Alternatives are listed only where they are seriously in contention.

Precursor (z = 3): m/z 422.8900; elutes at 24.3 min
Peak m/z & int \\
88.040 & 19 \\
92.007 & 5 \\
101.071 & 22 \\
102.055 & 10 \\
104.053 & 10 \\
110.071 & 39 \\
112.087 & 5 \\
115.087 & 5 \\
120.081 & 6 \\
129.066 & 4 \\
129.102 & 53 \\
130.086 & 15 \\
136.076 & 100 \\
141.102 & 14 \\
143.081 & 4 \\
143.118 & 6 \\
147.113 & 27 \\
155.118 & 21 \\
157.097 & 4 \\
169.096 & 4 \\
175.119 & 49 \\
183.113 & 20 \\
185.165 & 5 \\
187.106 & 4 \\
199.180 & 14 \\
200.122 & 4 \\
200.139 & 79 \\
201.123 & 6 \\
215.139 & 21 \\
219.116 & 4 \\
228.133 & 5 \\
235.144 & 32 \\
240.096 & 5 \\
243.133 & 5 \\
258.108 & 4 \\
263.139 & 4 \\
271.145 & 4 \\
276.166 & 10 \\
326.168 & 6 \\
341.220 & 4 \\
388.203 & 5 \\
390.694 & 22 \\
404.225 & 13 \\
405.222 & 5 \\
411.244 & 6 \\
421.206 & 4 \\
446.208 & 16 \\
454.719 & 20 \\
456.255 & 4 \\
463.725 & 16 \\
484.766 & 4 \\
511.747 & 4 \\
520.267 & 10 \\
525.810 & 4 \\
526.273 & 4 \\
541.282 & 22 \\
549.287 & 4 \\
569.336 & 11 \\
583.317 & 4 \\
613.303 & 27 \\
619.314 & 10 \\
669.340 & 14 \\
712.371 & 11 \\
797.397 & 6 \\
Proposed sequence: NILEQQHQTR [99%]
Modifications: none
Elemental formula: C52H87N19O18
Precursor error: +0.4 ppm
Share of listed intensity explained: 39%
Backbone bonds with an ion: 8 of 9
Protein: Polyadenylate-binding protein (PANT1444_LOCUS11531, A0A7S0ETD6)
Location: 321-330
Species: Phaeocystis antarctica
Order not fixed by the main ion series: N1-I2
Assignments: y1 = 175.119, y2 = 276.166, y3 = 404.225, y4 = 541.282, y4(2+) = 271.145, y5 = 669.340, y6 = 797.397, y7(2+) = 463.725, y8(2+) = 520.267, b2 = 228.133, b3 = 341.220, y5-18(2+) = 326.168, y6-17(2+) = 390.694, y7-18(2+) = 454.719, a2 = 200.139, Imm-Q = 101.071, Imm-E = 102.055, Imm-H = 110.071, Imm-R-17 = 112.087

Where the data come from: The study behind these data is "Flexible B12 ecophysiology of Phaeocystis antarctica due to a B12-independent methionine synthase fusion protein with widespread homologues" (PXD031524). In terms of species, the sample is from Phaeocystis antarctica. Digestion protease: trypsin. Instrument for these spectra: Q Exactive.